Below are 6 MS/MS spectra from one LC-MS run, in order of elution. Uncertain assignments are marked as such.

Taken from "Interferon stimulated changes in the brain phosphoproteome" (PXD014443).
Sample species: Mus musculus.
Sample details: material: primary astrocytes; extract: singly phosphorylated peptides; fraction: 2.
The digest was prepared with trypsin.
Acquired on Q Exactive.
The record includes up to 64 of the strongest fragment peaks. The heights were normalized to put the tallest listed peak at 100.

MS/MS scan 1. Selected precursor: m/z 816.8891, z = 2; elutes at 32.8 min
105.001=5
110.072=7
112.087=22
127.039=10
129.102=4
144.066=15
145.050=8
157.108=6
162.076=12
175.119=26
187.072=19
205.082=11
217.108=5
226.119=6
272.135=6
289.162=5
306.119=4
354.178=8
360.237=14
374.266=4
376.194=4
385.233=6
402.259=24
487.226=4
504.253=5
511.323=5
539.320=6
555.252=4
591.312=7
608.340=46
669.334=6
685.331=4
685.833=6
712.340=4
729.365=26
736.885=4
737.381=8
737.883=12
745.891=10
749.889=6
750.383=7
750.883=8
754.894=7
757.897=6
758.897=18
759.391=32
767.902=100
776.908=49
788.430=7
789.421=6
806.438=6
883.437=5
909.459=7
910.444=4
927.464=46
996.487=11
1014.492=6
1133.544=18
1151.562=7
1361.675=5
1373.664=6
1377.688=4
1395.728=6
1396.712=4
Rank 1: (+144.10)-TRHS(+79.97)PTPQQSNR
Assignment confidence: firm, 99%
Labelled peaks:
105.001=5 ?
110.072=7 immonium H
112.087=22 immonium R-NH3
127.039=10 ?
129.102=4 ?
144.066=15 ?
145.050=8 ?
157.108=6 y1-H2O
162.076=12 ?
175.119=26 y1
187.072=19 ?
205.082=11 ?
217.108=5 ?
226.119=6 PQ internal
272.135=6 y2-NH3
289.162=5 y2
306.119=4 ?
354.178=8 PQQ internal
360.237=14 ?
374.266=4 a2
376.194=4 y3
385.233=6 b2-NH3
402.259=24 b2
487.226=4 y4-NH3
504.253=5 y4
511.323=5 a3
539.320=6 b3
555.252=4 PQQSN internal
591.312=7 ?
608.340=46 b4-H3PO4
669.334=6 ?
685.331=4 ?
685.833=6 ?
712.340=4 y6-NH3
729.365=26 y6
736.885=4 ?
737.381=8 ?
737.883=12 ?
745.891=10 ?
749.889=6 ?
750.383=7 ?
750.883=8 ?
754.894=7 ?
757.897=6 ?
758.897=18 ?
759.391=32 ?
767.902=100 p-H3PO4++
776.908=49 ?
788.430=7 ?
789.421=6 ?
806.438=6 b6-H3PO4
883.437=5 ?
909.459=7 y8-H2O
910.444=4 y8-NH3
927.464=46 y8
996.487=11 y9-H3PO4
1014.492=6 ?
1133.544=18 y10-H3PO4
1151.562=7 ?
1361.675=5 ?
1373.664=6 ?
1377.688=4 ?
1395.728=6 ?
1396.712=4 ?

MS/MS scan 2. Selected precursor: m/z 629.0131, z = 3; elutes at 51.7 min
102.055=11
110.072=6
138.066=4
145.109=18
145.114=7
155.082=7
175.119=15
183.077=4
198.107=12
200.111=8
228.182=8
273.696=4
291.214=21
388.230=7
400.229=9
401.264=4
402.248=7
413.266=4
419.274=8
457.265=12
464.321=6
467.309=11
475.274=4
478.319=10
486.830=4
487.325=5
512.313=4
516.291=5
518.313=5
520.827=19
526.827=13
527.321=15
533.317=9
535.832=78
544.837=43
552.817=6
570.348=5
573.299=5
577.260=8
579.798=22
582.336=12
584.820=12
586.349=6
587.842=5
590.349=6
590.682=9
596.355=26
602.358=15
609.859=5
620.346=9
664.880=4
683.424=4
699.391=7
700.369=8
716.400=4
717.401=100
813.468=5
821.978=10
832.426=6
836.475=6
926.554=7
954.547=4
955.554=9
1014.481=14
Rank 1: (+144.10)-RS(+79.97)SIIK(+144.10)DPSNQK(+144.10)
Assignment confidence: tentative, 55%
Other contenders: (+144.10)-RSS(+79.97)IIK(+144.10)DPSNQK(+144.10) [tentative, 40%]
The peaks do not settle the modification site.
Labelled peaks (best match):
102.055=11 ?
110.072=6 ?
138.066=4 ?
145.109=18 tag ion
145.114=7 ?
155.082=7 ?
175.119=15 ?
183.077=4 ?
198.107=12 ?
200.111=8 ?
228.182=8 ?
273.696=4 ?
291.214=21 y1
388.230=7 K(+144.10)D internal
400.229=9 ?
401.264=4 y2-H2O
402.248=7 y2-NH3
413.266=4 ?
419.274=8 y2
457.265=12 b3-H3PO4
464.321=6 ?
467.309=11 ?
475.274=4 ?
478.319=10 b6-H3PO4++
486.830=4 ?
487.325=5 ?
512.313=4 ?
516.291=5 y3-NH3
518.313=5 ?
520.827=19 ?
526.827=13 ?
527.321=15 ?
533.317=9 y3
535.832=78 b7-H3PO4++
544.837=43 ?
552.817=6 y7++
570.348=5 b4-H3PO4
573.299=5 ?
577.260=8 ?
579.798=22 ?
582.336=12 ?
584.820=12 b7++
586.349=6 ?
587.842=5 ?
590.349=6 ?
590.682=9 ?
596.355=26 p-H3PO4+++
602.358=15 ?
609.859=5 ?
620.346=9 y4
664.880=4 ?
683.424=4 ?
699.391=7 y5-H2O
700.369=8 y5-NH3
716.400=4 ?
717.401=100 y5
813.468=5 ?
821.978=10 ?
832.426=6 y6
836.475=6 ?
926.554=7 ?
954.547=4 ?
955.554=9 ?
1014.481=14 ?

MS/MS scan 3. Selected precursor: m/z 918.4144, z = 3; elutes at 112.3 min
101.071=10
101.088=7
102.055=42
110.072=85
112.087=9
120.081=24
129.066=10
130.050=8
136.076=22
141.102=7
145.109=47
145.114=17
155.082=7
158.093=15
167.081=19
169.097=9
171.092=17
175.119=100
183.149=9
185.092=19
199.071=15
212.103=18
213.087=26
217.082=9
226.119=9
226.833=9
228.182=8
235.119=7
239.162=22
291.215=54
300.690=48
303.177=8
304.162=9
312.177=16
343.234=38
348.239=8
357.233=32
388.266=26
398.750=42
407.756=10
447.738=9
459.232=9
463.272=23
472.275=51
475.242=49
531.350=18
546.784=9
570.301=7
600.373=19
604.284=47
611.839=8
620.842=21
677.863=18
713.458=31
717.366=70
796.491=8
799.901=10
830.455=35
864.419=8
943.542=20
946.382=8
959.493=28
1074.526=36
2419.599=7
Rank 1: (+144.10)-K(+144.10)NS(+79.97)ITEIS(+79.97)DNEDELLEYHR
Assignment confidence: firm, 99%
Labelled peaks:
101.071=10 ?
101.088=7 ?
102.055=42 immonium E
110.072=85 immonium H
112.087=9 immonium R-NH3
120.081=24 ?
129.066=10 ?
130.050=8 ?
136.076=22 immonium Y
141.102=7 ?
145.109=47 tag ion
145.114=17 ?
155.082=7 ?
158.093=15 y1-NH3
167.081=19 ?
169.097=9 ?
171.092=17 ?
175.119=100 y1
183.149=9 ?
185.092=19 ?
199.071=15 ?
212.103=18 ?
213.087=26 ?
217.082=9 ?
226.119=9 ?
226.833=9 ?
228.182=8 ?
235.119=7 ?
239.162=22 ?
291.215=54 ?
300.690=48 b3-H3PO4++
303.177=8 ?
304.162=9 ?
312.177=16 y2
343.234=38 ?
348.239=8 ?
357.233=32 b4-H3PO4++
388.266=26 ?
398.750=42 ?
407.756=10 b5-H3PO4++
447.738=9 b5-H2O++
459.232=9 ?
463.272=23 ?
472.275=51 b6-H3PO4++
475.242=49 y3
531.350=18 b2
546.784=9 ?
570.301=7 ?
600.373=19 b3-H3PO4
604.284=47 y4
611.839=8 ?
620.842=21 ?
677.863=18 ?
713.458=31 b4-H3PO4
717.366=70 y5
796.491=8 ?
799.901=10 ?
830.455=35 y6
864.419=8 ?
943.542=20 b6-H3PO4
946.382=8 ?
959.493=28 y7
1074.526=36 y8
2419.599=7 ?

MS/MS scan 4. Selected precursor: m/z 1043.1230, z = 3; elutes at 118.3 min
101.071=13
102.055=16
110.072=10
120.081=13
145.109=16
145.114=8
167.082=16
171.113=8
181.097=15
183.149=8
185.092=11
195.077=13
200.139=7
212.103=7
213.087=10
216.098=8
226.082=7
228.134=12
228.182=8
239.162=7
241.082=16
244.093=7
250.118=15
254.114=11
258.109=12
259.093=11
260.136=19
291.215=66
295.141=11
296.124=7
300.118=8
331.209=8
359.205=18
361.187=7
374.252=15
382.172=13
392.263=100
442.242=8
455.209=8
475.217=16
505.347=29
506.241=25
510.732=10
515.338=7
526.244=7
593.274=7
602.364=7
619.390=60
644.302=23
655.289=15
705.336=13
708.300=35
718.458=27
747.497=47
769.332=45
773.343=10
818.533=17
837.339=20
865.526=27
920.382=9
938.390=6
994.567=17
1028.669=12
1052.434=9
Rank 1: (+144.10)-DVM(+15.99)SDETNNEETES(+79.97)PSQEFVNITK(+144.10)
Assignment confidence: fair, 70%
Other contenders: (+144.10)-DVM(+15.99)SDETNNEETESPS(+79.97)QEFVNITK(+144.10) [speculative, 15%]; (+144.10)-DVM(+15.99)SDETNNEET(+79.97)ESPSQEFVNITK(+144.10) [speculative, 10%]
The peaks do not settle the modification site.
Labelled peaks (best match):
101.071=13 immonium Q
102.055=16 immonium E
110.072=10 ?
120.081=13 immonium F
145.109=16 tag ion
145.114=8 ?
167.082=16 PS-H2O internal
171.113=8 ?
181.097=15 ?
183.149=8 ?
185.092=11 PS internal
195.077=13 ?
200.139=7 NI-CO internal
212.103=7 ?
213.087=10 ?
216.098=8 TN internal
226.082=7 NE-H2O internal
228.134=12 NI internal
228.182=8 ?
239.162=7 ?
241.082=16 EE-H2O internal
244.093=7 NE internal
250.118=15 ?
254.114=11 ?
258.109=12 QE internal
259.093=11 EE internal
260.136=19 b1
291.215=66 y1
295.141=11 ?
296.124=7 ?
300.118=8 ?
331.209=8 a2
359.205=18 b2
361.187=7 FVN internal
374.252=15 y2-H2O
382.172=13 ?
392.263=100 y2
442.242=8 b3-CH4SO
455.209=8 ?
475.217=16 ?
505.347=29 y3
506.241=25 b3
510.732=10 ?
515.338=7 ?
526.244=7 ?
593.274=7 b4
602.364=7 y4-NH3
619.390=60 y4
644.302=23 b5-CH4SO
655.289=15 ?
705.336=13 ?
708.300=35 b5
718.458=27 y5
747.497=47 ?
769.332=45 ?
773.343=10 b6-CH4SO
818.533=17 ?
837.339=20 b6
865.526=27 y6
920.382=9 b7-H2O
938.390=6 b7
994.567=17 y7
1028.669=12 ?
1052.434=9 b8

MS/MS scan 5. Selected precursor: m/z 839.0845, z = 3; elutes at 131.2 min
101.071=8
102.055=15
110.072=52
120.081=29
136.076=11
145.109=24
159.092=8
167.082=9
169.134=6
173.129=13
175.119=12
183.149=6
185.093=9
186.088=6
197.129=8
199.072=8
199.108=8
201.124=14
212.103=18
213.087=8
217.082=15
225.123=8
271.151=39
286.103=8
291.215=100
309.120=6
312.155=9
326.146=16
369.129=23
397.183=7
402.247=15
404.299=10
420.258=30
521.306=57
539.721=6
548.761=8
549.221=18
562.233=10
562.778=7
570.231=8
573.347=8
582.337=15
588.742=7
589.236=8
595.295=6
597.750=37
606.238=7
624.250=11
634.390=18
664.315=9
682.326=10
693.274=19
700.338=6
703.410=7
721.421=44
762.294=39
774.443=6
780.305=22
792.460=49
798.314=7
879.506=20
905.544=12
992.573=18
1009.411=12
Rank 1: (+144.10)-GS(+79.97)PTGSSPNNASELSLASLTEK(+144.10)
Assignment confidence: good, 90%
Labelled peaks:
101.071=8 ?
102.055=15 immonium E
110.072=52 ?
120.081=29 ?
136.076=11 ?
145.109=24 tag ion
159.092=8 ?
167.082=9 SP-H2O internal
169.134=6 ?
173.129=13 LS-CO internal
175.119=12 ?
183.149=6 ?
185.093=9 SP internal
186.088=6 NA internal
197.129=8 ?
199.072=8 SE-H2O internal
199.108=8 PT internal
201.124=14 LS internal
212.103=18 PN internal
213.087=8 ?
217.082=15 SE internal
225.123=8 ?
271.151=39 b2-H3PO4
286.103=8 ?
291.215=100 y1
309.120=6 ?
312.155=9 ?
326.146=16 PNN internal
369.129=23 b2
397.183=7 PNNA internal
402.247=15 y2-H2O
404.299=10 ?
420.258=30 y2
521.306=57 y3
539.721=6 ?
548.761=8 ?
549.221=18 b4-H2O
562.233=10 ?
562.778=7 ?
570.231=8 ?
573.347=8 ?
582.337=15 ?
588.742=7 ?
589.236=8 ?
595.295=6 ?
597.750=37 ?
606.238=7 b5-H2O
624.250=11 b5
634.390=18 y4
664.315=9 ?
682.326=10 ?
693.274=19 b6-H2O
700.338=6 b7-H3PO4
703.410=7 y5-H2O
721.421=44 y5
762.294=39 ?
774.443=6 y6-H2O
780.305=22 b7-H2O
792.460=49 y6
798.314=7 b7
879.506=20 ?
905.544=12 y7
992.573=18 y8
1009.411=12 b9

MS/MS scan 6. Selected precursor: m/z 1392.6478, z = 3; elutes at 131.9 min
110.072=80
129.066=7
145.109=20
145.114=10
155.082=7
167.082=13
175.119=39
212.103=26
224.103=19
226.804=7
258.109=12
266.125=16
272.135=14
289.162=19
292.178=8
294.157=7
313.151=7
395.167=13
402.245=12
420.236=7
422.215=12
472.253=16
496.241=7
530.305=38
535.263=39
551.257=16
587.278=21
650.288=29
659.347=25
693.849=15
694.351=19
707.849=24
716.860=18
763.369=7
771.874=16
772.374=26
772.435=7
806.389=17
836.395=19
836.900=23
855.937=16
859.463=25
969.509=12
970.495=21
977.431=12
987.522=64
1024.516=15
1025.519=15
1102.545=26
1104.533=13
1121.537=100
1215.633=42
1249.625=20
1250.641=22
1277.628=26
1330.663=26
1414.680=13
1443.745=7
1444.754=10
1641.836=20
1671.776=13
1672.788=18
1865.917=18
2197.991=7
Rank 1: (+144.10)-FQDDRVTNGVHQEPNTGSSPGS(+79.97)PTLDIDQSIEQLNR
Assignment confidence: tentative, 45%
Other contenders: (+144.10)-FQDDRVTNGVHQEPNTGSS(+79.97)PGSPTLDIDQSIEQLNR [speculative, 25%]; (+144.10)-FQDDRVTNGVHQEPNTGS(+79.97)SPGSPTLDIDQSIEQLNR [speculative, 15%]; (+144.10)-FQDDRVTNGVHQEPNT(+79.97)GSSPGSPTLDIDQSIEQLNR [speculative, 10%]
The peaks do not settle the modification site.
Labelled peaks (best match):
110.072=80 immonium H
129.066=7 ?
145.109=20 tag ion
145.114=10 ?
155.082=7 PG internal
167.082=13 ?
175.119=39 y1
212.103=26 PN internal
224.103=19 ?
226.804=7 ?
258.109=12 QE internal
266.125=16 HQ internal
272.135=14 y2-NH3
289.162=19 y2
292.178=8 b1
294.157=7 GVH internal
313.151=7 PNT internal
395.167=13 HQE internal
402.245=12 y3
420.236=7 b2
422.215=12 GVHQ internal
472.253=16 DRVT internal
496.241=7 ?
530.305=38 y4
535.263=39 b3
551.257=16 ?
587.278=21 ?
650.288=29 b4
659.347=25 y5
693.849=15 ?
694.351=19 ?
707.849=24 ?
716.860=18 ?
763.369=7 ?
771.874=16 ?
772.374=26 ?
772.435=7 y6
806.389=17 b5
836.395=19 ?
836.900=23 ?
855.937=16 y15-H3PO4++
859.463=25 y7
969.509=12 y8-H2O
970.495=21 y8-NH3
977.431=12 ?
987.522=64 y8
1024.516=15 ?
1025.519=15 ?
1102.545=26 y9
1104.533=13 ?
1121.537=100 ?
1215.633=42 y10
1249.625=20 ?
1250.641=22 ?
1277.628=26 ?
1330.663=26 y11
1414.680=13 ?
1443.745=7 y12
1444.754=10 y12 isotope
1641.836=20 y14
1671.776=13 ?
1672.788=18 ?
1865.917=18 ?
2197.991=7 ?